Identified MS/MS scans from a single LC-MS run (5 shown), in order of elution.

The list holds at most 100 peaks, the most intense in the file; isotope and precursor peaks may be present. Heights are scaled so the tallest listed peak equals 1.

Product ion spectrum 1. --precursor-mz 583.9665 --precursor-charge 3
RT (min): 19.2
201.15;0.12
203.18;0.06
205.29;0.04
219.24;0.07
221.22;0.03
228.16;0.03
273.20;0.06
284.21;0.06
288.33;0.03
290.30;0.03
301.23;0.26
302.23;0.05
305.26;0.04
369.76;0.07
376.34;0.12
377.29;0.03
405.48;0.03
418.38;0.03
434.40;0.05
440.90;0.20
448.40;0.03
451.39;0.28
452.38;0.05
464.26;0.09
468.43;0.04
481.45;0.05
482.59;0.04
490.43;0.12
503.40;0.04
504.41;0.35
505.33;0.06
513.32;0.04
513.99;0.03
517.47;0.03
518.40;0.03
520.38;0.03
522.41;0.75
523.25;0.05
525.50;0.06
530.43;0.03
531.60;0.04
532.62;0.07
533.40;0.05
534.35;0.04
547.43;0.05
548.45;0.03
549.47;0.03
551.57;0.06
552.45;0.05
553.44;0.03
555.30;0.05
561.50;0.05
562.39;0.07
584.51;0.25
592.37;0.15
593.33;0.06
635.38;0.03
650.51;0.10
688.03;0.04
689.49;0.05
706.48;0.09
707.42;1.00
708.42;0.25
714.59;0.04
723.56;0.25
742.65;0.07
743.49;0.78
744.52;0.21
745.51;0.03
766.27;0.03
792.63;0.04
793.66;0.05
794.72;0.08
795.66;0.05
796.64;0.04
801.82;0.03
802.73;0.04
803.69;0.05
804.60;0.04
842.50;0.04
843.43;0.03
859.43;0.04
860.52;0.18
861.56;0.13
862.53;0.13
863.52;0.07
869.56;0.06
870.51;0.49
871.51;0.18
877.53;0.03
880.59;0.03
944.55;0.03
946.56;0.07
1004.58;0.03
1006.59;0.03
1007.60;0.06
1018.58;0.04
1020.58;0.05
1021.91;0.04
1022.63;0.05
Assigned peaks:
376.34: b1
377.29: b1 isotope
440.90: y4++
451.39: y1
452.38: y1 isotope
504.41: b6++
522.41: y5++
562.39: y2-H2O
592.37: b3
593.33: b3 isotope
650.51: b8++
707.42: b4
708.42: b4 isotope
743.49: y3
744.52: y3 isotope
870.51: b5
871.51: b5 isotope
880.59: y4
1007.60: b6
Assignment: [+304.2054]-ATDDYHYEK[+304.2054] (confidence 99%)
Residues the ladder does not order: T2-D3, Y7-E8

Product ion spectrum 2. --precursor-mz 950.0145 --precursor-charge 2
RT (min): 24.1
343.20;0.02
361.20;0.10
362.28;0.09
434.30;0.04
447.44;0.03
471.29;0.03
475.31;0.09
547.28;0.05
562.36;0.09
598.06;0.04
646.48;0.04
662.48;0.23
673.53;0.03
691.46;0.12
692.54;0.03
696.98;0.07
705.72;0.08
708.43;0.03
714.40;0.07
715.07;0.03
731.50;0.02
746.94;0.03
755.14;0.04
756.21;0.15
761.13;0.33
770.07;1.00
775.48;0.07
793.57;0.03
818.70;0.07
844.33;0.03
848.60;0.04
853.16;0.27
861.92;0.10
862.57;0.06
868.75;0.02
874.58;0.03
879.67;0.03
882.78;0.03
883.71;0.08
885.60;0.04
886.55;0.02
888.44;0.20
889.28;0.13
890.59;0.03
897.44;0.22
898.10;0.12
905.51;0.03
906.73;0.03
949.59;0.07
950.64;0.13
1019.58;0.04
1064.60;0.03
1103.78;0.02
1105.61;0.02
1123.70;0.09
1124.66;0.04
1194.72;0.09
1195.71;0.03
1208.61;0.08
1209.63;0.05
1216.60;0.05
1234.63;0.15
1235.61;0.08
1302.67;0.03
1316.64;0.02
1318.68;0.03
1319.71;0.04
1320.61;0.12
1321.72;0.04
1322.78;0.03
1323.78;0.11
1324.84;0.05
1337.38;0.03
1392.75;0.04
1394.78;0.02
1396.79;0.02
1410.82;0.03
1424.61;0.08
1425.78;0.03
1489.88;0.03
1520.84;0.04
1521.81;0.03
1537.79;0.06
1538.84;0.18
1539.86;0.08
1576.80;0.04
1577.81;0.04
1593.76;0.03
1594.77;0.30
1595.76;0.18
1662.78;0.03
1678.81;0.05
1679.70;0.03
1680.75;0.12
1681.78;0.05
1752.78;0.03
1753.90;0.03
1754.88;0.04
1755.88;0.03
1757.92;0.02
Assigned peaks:
343.20: y4-H2O
361.20: y4
362.28: b1
447.44: a2
471.29: y5-H2O
475.31: b2
562.36: b3
662.48: b7++
673.53: b4-H2O
691.46: b4
692.54: b4 isotope
761.13: b9-H2O++
853.16: b11-H2O++
861.92: b11++
897.44: b12++
1105.61: b5-H2O
1123.70: b5
1124.66: b5 isotope
1194.72: b6
1195.71: b6 isotope
1208.61: y9
1209.63: y9 isotope
1319.71: y10-H2O
1320.61: y10-NH3
1321.72: y10-NH3 isotope
1323.78: b7
1324.84: b7 isotope
1392.75: b8-H2O
1410.82: b8
1537.79: y12
1538.84: b9
1539.86: b9 isotope
Assignment: [+304.2054]-GLSEK[+304.2054]AESQPSAS (confidence 99%)
Residues the ladder does not order: P10-S11

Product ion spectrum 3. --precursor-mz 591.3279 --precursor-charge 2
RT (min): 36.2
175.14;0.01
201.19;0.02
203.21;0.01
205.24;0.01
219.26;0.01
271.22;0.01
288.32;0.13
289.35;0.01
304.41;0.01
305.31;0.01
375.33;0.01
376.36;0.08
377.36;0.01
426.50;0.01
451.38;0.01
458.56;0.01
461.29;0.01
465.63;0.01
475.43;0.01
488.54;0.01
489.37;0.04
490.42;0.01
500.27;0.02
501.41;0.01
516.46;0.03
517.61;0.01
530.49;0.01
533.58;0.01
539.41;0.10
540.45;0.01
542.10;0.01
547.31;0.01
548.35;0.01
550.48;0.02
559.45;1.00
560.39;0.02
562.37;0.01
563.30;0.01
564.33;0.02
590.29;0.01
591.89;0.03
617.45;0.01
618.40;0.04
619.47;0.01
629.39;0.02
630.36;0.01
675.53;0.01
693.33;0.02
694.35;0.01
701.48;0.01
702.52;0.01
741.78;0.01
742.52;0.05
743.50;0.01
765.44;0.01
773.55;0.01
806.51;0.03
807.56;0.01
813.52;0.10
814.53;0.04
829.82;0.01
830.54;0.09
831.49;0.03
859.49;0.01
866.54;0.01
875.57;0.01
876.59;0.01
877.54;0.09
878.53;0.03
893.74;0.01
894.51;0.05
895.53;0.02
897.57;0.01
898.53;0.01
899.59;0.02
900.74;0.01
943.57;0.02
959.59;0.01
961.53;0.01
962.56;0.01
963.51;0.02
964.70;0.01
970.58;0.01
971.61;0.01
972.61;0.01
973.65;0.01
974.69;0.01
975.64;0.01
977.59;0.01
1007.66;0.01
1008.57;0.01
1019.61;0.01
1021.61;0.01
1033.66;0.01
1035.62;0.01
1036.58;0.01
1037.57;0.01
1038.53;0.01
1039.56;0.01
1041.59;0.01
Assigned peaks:
288.32: y2
376.36: b1
377.36: b1 isotope
489.37: b2
490.42: b2 isotope
564.33: y4
618.40: b3
619.47: b3 isotope
693.33: y5
694.35: y5 isotope
806.51: y6
807.56: y6 isotope
894.51: b5
895.53: b5 isotope
Assignment: [+304.2054]-AIEM[+15.9949]ELR (confidence 90%)
Residues the ladder does not order: M4-E5, L6-R7

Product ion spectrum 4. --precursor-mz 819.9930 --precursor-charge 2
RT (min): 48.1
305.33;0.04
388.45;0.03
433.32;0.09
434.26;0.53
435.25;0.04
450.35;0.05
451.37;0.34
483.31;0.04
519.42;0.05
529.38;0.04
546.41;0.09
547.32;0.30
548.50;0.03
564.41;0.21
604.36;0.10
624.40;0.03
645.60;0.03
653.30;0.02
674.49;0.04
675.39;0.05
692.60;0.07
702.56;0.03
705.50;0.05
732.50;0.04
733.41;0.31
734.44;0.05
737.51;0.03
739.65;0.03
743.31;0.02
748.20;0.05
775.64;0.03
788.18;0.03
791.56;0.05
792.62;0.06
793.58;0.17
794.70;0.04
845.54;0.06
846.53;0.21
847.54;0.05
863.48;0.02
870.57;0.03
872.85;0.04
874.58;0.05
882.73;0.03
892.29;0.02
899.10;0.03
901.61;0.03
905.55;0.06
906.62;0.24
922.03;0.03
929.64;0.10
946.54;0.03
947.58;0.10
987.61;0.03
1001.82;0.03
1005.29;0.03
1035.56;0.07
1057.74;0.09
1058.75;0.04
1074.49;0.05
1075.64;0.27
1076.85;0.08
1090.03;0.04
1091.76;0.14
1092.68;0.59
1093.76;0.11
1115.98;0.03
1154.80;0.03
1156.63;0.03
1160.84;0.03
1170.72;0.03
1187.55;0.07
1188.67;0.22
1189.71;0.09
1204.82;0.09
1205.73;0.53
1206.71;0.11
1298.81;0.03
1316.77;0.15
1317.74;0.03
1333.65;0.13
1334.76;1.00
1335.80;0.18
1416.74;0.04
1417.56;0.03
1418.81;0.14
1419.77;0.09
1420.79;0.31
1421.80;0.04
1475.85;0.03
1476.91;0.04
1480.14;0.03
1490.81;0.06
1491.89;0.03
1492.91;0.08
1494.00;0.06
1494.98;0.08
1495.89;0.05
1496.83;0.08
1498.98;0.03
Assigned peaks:
433.32: y1-H2O
434.26: b1
435.25: b1 isotope
451.37: y1
519.42: a2
529.38: b2-H2O
546.41: y2-H2O
547.32: b2
548.50: b2 isotope
564.41: y2
604.36: b3
674.49: y3-H2O
692.60: y3
733.41: b4
734.44: b4 isotope
793.58: y4
794.70: y4 isotope
846.53: b5
847.54: b5 isotope
906.62: y5
929.64: b6-H2O
947.58: b6
1035.56: y6
1057.74: b7-H2O
1058.75: b7-H2O isotope
1075.64: b7
1092.68: y7
1093.76: y7 isotope
1170.72: b8-H2O
1188.67: b8
1189.71: b8 isotope
1205.73: y8
1206.71: y8 isotope
Assignment: [+304.2054]-EIGELTQLK[+304.2054] (confidence 99%)
Residues the ladder does not order: none

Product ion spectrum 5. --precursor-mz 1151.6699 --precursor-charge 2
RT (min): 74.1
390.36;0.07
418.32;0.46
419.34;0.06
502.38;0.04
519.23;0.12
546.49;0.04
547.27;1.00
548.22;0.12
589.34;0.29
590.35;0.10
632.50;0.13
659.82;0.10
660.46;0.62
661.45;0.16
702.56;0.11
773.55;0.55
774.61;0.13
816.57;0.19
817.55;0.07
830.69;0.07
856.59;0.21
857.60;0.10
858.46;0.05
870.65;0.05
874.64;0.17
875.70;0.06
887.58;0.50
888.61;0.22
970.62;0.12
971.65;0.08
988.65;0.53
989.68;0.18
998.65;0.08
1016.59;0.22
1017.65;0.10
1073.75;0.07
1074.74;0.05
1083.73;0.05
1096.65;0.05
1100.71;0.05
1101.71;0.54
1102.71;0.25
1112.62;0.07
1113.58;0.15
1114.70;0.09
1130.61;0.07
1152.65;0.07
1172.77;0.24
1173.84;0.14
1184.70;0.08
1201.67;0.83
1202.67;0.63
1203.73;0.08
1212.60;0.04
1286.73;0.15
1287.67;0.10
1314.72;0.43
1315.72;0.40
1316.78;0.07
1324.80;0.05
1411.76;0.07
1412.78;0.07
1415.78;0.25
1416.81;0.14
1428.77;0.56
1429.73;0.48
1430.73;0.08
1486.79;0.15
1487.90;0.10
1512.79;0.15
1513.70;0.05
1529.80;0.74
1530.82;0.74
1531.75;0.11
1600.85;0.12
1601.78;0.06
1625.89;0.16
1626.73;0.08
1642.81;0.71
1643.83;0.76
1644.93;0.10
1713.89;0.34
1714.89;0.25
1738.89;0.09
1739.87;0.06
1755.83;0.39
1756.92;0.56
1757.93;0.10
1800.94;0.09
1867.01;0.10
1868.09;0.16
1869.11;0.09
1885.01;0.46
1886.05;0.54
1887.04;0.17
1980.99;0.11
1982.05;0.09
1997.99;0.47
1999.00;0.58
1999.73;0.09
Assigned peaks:
390.36: a1
418.32: b1
419.34: b1 isotope
502.38: y4
519.23: a2
547.27: b2
548.22: b2 isotope
589.34: y5
590.35: y5 isotope
632.50: a3
660.46: b3
661.45: b3 isotope
702.56: y6
773.55: b4
774.61: b4 isotope
816.57: y7
817.55: y7 isotope
856.59: b5-H2O
857.60: b5-H2O isotope
874.64: b5
875.70: b5 isotope
887.58: y8
888.61: y8 isotope
970.62: b6-H2O
988.65: b6
989.68: b6 isotope
998.65: y9-H2O
1016.59: y9
1017.65: y9 isotope
1073.75: a7
1083.73: b7-H2O
1101.71: b7
1102.71: b7 isotope
1112.62: y10-H2O
1113.58: y10-NH3
1114.70: y10-NH3 isotope
1130.61: y10
1172.77: b8
1173.84: b8 isotope
1184.70: y11-NH3
1201.67: y11
1202.67: y11 isotope
1286.73: b9
1287.67: b9 isotope
1314.72: y12
1315.72: y12 isotope
1411.76: y13-NH3
1412.78: y13-NH3 isotope
1415.78: b10
1416.81: b10 isotope
1428.77: y13
1429.73: y13 isotope
1486.79: b11
1487.90: b11 isotope
1512.79: y14-NH3
1513.70: y14-NH3 isotope
1529.80: y14
1530.82: y14 isotope
1600.85: b12
1601.78: b12 isotope
1625.89: y15-NH3
1626.73: y15-NH3 isotope
1642.81: y15
1643.83: y15 isotope
1713.89: b13
1714.89: b13 isotope
1738.89: y16-NH3
1739.87: y16-NH3 isotope
1755.83: y16
1800.94: b14
1867.01: y17-H2O
1868.09: y17-NH3
1869.11: y17-NH3 isotope
1885.01: y17
1886.05: y17 isotope
Assignment: [+304.2054]-LEILTNLANEANISTLLR (confidence 99%)
Residues the ladder does not order: T15-R18

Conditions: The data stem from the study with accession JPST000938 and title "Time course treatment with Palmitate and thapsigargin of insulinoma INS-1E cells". Sample: Rattus rattus. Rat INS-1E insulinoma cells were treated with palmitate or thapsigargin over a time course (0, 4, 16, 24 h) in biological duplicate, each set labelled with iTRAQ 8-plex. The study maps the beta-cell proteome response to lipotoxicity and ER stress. Sample conditions: material: INS-1E insulinoma cells; strain: INS-1E. The peptides come from proteins digested with trypsin. The peptide ions were fragmented by CID; the mass spectrometer was LTQ Orbitrap Velos. The fragment scans are low resolution (about ±0.5 m/z).